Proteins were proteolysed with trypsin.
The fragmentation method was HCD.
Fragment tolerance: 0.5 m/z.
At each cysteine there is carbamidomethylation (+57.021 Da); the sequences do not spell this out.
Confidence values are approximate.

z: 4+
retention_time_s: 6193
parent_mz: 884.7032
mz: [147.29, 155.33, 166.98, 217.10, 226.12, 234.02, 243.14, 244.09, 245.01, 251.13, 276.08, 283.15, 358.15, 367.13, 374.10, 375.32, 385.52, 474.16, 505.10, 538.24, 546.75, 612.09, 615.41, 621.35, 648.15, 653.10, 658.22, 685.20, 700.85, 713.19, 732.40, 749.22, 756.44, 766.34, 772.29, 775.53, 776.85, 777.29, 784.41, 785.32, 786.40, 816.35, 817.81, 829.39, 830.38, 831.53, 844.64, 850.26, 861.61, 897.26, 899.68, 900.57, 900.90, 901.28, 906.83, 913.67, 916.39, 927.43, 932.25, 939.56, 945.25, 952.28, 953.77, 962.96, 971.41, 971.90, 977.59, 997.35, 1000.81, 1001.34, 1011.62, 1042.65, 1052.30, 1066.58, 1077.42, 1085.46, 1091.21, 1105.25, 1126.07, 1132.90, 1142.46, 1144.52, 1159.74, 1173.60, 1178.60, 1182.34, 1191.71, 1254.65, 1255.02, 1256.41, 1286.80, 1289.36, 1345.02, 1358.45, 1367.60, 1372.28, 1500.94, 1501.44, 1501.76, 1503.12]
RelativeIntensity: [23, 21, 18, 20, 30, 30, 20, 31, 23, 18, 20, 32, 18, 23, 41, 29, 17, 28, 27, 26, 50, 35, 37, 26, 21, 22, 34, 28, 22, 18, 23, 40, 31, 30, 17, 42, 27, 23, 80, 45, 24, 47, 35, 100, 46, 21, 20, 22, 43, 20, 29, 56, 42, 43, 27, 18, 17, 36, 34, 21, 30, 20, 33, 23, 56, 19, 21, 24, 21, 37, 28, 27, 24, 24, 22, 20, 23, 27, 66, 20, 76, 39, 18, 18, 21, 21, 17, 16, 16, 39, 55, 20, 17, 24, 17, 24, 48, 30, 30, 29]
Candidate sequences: {"LHTDAFVPGQPFELQFLVLENEYQVFVNNK": "99%"}
PTMs: none | Share of listed intensity explained: 19% | Bond coverage: 15 of 29 | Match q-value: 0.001 | Residues the ladder does not order: L1-H2, T3-D4, P8-Q10, P11-L14, Q15-L17, V18-L19, N21-E22, Q24-V25, V27-N29
Annotation: 147.29 (y1 +K), 474.16 (y4 +VNN), 621.35 (y5 +F), 1011.62 (y8 +YQV), 1254.65 (y10 +NE), 251.13 (b2 +LH), 234.02 (b4 2+ +TD), 538.24 (b5 +A), 685.20 (b6 +F), 784.41 (b7 +V), 1066.58 (b10 +PGQ), 776.85 (b14 2+), 971.41 (b17 2+ +QFL), 1077.42 (b19 2+ +VL), 1345.02 (b23 2+), 243.14 (y2-H2O), 358.15 (y3-NH3), 766.34 (b7-H2O), 785.32 (b7 isotope)